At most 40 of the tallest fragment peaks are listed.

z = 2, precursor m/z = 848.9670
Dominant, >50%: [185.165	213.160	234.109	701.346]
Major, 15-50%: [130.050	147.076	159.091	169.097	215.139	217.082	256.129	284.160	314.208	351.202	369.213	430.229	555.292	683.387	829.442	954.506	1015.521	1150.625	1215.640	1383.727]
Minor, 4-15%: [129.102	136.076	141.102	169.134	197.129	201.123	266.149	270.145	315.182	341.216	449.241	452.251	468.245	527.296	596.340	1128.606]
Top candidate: VLTPASLWKPSSPVSQ
Confidence: very high, 99%
Modifications: none; Calculated mass: 1695.9196 Da; Error: -0.1 ppm; Intensity explained: 87%; Cleavages seen: 10 of 15; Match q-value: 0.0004; From protein: BPI fold-containing family B member 1 (BPIFB1, Q8TDL5); Position in protein: 469-484; Protein's organism: Homo sapiens; Measured neutral mass: 1695.919 Da; Peptide ends: one end was not made by the enzyme; Stretches of unproven order: V1-L2, P4-A5, P10-S12, P13-V14
Annotated peaks:
147.076,y1+
234.109,y2+
430.229,y4+
701.346,y7+
829.442,y8+
1015.521,y9+
1128.606,y10+
1215.640,y11+
1383.727,y13+
213.160,b2+
314.208,b3+
130.050,y1-NH3+
217.082,y2-NH3+
185.165,a2+
141.102,int. PA-CO
169.097,int. PA
169.134,int. PV-CO
197.129,int. PV
201.123,int. SL
215.139,int. LT
256.129,int. PAS
266.149,int. SPV-H2O
270.145,int. TPA
284.160,int. SPV
315.182,int. WK
369.213,int. PASL
468.245,int. PSSPV
555.292,int. PASLW
683.387,int. PASLWK
159.091,imm(W)

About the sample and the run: The specimen is from Homo sapiens. Sample conditions: material: sputum. Protease: trypsin. MS used: Q Exactive HF.